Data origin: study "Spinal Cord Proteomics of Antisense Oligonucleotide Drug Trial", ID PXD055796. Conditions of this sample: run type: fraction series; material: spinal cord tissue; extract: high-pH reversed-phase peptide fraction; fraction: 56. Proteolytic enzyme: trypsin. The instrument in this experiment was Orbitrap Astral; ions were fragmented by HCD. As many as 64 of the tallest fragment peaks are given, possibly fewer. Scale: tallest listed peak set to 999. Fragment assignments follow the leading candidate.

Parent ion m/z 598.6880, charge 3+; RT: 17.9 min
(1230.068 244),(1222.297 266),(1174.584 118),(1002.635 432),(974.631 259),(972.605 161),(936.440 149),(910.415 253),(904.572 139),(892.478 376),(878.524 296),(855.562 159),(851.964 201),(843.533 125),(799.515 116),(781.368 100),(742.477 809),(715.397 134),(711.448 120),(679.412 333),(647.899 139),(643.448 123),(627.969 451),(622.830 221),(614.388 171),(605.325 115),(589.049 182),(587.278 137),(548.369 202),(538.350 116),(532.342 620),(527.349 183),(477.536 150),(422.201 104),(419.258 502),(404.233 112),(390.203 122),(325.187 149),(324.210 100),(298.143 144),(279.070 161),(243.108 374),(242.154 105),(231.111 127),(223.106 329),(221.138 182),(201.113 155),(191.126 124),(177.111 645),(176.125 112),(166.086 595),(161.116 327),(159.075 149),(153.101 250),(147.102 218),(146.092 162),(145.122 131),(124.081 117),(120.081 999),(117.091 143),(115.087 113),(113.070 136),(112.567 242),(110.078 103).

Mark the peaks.
y1 +F	166.086
y2 +G	223.106
b1 +(+304.21)-N	419.258
b2 +I	532.342
b4 +PL	742.477
b5 +L	855.562
b6 +F	1002.635
a6	974.631
imm(F)	120.081

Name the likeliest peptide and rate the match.
(+304.21)-NIPLLFLQNITGF - 0.99